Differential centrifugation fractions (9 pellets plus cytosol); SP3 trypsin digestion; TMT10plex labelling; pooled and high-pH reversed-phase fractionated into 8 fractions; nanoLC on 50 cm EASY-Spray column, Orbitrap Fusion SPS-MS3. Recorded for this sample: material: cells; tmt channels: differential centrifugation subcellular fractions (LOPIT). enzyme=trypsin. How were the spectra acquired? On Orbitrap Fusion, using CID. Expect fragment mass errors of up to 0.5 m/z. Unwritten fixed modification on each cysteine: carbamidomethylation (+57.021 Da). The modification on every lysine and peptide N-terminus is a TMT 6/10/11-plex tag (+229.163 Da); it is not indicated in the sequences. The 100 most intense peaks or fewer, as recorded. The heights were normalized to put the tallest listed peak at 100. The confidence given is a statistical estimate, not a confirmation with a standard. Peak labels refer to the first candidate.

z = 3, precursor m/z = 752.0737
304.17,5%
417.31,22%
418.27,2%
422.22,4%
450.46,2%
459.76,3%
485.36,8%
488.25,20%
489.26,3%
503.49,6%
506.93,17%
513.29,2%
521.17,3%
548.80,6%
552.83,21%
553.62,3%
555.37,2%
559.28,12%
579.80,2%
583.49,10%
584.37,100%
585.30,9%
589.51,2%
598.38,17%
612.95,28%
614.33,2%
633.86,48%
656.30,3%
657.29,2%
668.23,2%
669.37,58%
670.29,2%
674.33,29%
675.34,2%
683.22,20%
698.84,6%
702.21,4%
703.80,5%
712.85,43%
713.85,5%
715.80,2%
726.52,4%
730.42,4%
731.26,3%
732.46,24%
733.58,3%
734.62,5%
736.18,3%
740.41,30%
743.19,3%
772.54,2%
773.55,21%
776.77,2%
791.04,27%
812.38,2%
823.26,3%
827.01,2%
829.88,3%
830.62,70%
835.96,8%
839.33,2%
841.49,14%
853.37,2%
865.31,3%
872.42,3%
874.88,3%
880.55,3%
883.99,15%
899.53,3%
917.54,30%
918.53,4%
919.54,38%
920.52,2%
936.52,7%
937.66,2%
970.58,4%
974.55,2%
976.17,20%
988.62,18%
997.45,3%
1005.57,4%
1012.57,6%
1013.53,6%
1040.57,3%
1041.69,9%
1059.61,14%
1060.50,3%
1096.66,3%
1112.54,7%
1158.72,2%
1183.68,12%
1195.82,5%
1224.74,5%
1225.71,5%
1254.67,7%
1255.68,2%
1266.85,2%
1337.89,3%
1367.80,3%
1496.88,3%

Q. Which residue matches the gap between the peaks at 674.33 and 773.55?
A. Gap of 99.22 observed, consistent with residue mass 99.07 for valine (V).

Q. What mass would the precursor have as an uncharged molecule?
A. 2253.199 Da = 3 × (m/z − 1.00728).

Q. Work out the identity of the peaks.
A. y2 +ER 304.17, y3 +L 417.31, y4 +A 488.25, y5 +A 559.28, y6 +D 674.33, y7 +V 773.55, y8 +G 830.62, y9 +S 917.54, y10 +A 988.62, y11 +A 1059.61, y12 +V 1158.72, y17^2+ 835.96, b3 +VGV 485.36, b4 +V 584.37, b8 936.52, b9 +C 1096.66, b10 +V 1195.82, b10^2+ 598.38, b11 +A 1266.85, b11^2+ 633.86, b12 +A 1337.89, b12^2+ 669.37, b13^2+ +S 712.85, b15^2+ +GV 791.04, b17^2+ +DA 883.99, b18^2+ +A 919.54, b19^2+ +L 976.17, y9-H2O 899.53, y11-H2O 1041.69, b14-H2O^2+ 732.46, y3 isotope 418.27, y4 isotope 489.26, b4 isotope 585.30, y6 isotope 675.34, b8 isotope 937.66, y11 isotope 1060.50

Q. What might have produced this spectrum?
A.
1. VGVVPPSACVAASGVDAALER [99%]

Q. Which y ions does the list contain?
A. y2, y3, y4, y5, y6, y7, y8, y9, y10, y11, y12 and y17.

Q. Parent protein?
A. Uncharacterized protein (PAPYR_5159, A0ABQ8UI53), residues 60 to 80.